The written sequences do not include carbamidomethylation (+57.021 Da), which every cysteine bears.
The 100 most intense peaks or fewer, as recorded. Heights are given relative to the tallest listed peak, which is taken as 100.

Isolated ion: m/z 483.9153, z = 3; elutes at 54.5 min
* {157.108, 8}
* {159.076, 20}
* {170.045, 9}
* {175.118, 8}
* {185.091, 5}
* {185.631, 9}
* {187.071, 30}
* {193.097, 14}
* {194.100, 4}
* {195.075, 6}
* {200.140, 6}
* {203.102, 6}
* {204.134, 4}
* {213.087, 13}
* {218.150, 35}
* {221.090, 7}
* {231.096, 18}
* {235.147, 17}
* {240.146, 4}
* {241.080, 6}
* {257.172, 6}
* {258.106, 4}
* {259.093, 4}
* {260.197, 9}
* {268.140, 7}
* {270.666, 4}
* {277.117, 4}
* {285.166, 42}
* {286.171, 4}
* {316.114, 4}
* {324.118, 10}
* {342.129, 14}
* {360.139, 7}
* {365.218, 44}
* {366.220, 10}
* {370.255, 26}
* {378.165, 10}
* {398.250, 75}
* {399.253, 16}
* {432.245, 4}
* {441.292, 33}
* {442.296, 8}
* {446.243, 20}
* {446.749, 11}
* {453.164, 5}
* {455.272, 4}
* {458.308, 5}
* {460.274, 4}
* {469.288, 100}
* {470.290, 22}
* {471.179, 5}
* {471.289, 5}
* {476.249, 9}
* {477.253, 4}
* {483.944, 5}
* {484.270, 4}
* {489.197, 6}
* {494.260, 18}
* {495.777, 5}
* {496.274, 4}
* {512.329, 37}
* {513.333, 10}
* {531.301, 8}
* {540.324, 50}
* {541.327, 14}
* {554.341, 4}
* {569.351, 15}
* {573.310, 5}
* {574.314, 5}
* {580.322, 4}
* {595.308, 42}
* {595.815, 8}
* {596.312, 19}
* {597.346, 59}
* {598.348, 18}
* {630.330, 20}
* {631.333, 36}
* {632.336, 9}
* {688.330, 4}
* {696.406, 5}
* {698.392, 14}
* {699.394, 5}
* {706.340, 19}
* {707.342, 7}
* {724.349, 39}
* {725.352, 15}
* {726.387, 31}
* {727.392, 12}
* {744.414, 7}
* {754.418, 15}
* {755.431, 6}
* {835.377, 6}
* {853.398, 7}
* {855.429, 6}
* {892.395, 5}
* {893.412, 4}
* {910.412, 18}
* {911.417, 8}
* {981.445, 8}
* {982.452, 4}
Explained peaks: [(218.150, "y2"), (365.218, "y3"), (494.260, "y4"), (595.308, "y5"), (724.349, "y6"), (853.398, "y7"), (910.412, "y8"), (981.445, "y9"), (285.166, "b2"), (398.250, "b3"), (469.288, "b4"), (235.147, "b4++"), (540.324, "b5"), (270.666, "b5++"), (597.346, "b6"), (726.387, "b7"), (855.429, "b8"), (200.140, "y2-H2O"), (476.249, "y4-H2O"), (706.340, "y6-H2O"), (835.377, "y7-H2O"), (892.395, "y8-H2O"), (268.140, "b2-NH3"), (580.322, "b6-NH3"), (257.172, "a2"), (370.255, "a3"), (441.292, "a4"), (512.329, "a5"), (569.351, "a6"), (698.392, "a7"), (159.076, "int GE-CO"), (187.071, "int GE"), (203.102, "int ET-CO"), (213.087, "int ET-H2O"), (231.096, "int ET"), (241.080, "int EE-H2O"), (258.106, "int AGE"), (259.093, "int EE"), (277.117, "int EF"), (316.114, "int GEE"), (342.129, "int EET-H2O"), (360.139, "int EET"), (378.165, "int TEF"), (286.171, "b2 13C"), (366.220, "y3 13C"), (399.253, "b3 13C"), (442.296, "a4 13C"), (470.290, "b4 13C"), (471.289, "b4 13C2"), (477.253, "y4-H2O 13C"), (513.333, "a5 13C"), (541.327, "b5 13C"), (596.312, "y5 13C"), (598.348, "b6 13C"), (699.394, "a7 13C"), (707.342, "y6-H2O 13C"), (725.352, "y6 13C"), (727.392, "b7 13C"), (911.417, "y8 13C"), (982.452, "y9 13C")]
Rank 1: RQLAAGEETEFAK
Conf.: very high, 99%
Modified residues: none
Monoisotopic mass: 1448.7260 Da
Error: -1.3 ppm
Cleavages seen: 10 of 12
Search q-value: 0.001
Taxon: Ruegeria pomeroyi
Cleavage: one end was not made by the enzyme
Order taken from the database: R1-Q2, A12-K13

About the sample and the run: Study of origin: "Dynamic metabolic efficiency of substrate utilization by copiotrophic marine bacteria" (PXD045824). Organisms in this study: Alteromonas macleodii and Ruegeria pomeroyi DSS-3. The sample: strain: DSS-3; material: cells; medium: acetate. Protein cleavage by trypsin. Data were collected on Orbitrap Fusion.